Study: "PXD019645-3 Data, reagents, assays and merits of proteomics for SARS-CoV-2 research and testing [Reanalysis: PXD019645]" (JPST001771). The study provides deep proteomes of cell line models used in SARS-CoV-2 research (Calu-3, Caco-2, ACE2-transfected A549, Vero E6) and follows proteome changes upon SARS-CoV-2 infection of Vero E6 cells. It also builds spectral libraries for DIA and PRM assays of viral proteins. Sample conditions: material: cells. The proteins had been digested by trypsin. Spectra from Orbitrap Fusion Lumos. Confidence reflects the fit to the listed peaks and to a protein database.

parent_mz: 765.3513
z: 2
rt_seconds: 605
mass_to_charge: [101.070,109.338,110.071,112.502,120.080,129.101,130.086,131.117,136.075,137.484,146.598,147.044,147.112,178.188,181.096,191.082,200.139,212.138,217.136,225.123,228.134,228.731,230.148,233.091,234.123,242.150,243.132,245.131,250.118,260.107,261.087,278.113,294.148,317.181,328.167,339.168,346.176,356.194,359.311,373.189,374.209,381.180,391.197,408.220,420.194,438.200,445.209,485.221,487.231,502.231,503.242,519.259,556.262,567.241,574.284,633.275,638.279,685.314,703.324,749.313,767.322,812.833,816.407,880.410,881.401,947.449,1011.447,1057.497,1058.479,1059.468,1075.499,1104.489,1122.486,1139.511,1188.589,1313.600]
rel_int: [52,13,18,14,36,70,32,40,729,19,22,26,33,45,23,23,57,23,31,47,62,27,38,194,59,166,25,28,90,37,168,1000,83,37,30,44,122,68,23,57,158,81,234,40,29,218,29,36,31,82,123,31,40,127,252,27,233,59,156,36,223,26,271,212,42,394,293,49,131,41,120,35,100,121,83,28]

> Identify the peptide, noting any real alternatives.
YNLQMLEAEGSM(+15.99)K (very high, 99%)

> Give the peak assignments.
101.070 Imm-Q
129.101 y1-H2O
130.086 y1-NH3
136.075 Imm-Y
147.112 y1
200.139 internal NL-CO
217.136 internal ML-CO
225.123 internal LE-H2O
228.134 internal NL
230.148 y2-CH4SO
242.150 internal LQ
243.132 internal LE
245.131 internal ML
250.118 a2
260.107 internal QM
261.087 b2-NH3
278.113 b2
294.148 y2
317.181 y3-CH4SO
356.194 internal NLQ
373.189 b3-H2O
381.180 y3
391.197 b3
420.194 y4-H2O
438.200 y4
445.209 internal MLEA
487.231 internal NLQM
502.231 b4-NH3
503.242 y5-CH4SO
519.259 b4
567.241 y5
574.284 y6-CH4SO
633.275 b5-NH3
638.279 y6
703.324 y7-CH4SO
749.313 y7-H2O
767.322 y7
816.407 y8-CH4SO
880.410 y8
947.449 y9-CH4SO
1011.447 y9
1075.499 y10-CH4SO
1122.486 y10-NH3
1139.511 y10
1188.589 y11-CH4SO

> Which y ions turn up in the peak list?
y1, y2, y3, y4, y5, y6, y7, y8, y9 and y10.

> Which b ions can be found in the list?
b2, b3 and b4.